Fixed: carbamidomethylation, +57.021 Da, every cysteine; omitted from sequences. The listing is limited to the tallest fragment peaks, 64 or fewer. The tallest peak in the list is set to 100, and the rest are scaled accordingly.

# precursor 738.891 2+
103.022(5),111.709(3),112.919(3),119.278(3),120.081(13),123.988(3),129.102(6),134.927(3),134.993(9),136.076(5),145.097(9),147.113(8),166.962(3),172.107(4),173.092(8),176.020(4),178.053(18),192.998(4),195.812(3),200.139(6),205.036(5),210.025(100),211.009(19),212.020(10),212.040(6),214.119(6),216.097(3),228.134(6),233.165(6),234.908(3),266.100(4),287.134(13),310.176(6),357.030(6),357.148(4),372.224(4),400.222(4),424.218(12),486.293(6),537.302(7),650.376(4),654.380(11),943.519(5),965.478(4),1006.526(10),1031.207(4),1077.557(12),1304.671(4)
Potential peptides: {"TANLANNQIINYK": "high, 99%"}
PTMs: none; Formula: C64H105N19O21; Explained intensity: 29%; Bonds covered: 9 of 12; Order taken from the database: T1-A2, N6-Q8
Fragment annotation: 129.102 -> y(1)-H2O, 136.076 -> immonium Y, 145.097 -> a(2), 147.113 -> y(1), 173.092 -> b(2), 287.134 -> b(3), 310.176 -> y(2), 357.148 -> int NNQ, 372.224 -> a(4), 400.222 -> b(4), 424.218 -> y(3), 537.302 -> y(4), 650.376 -> y(5), 1006.526 -> y(8), 1077.557 -> y(9), 1304.671 -> y(11)

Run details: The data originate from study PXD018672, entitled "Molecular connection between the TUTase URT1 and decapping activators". The origin of the sample is Arabidopsis thaliana. The peptides result from digestion with trypsin.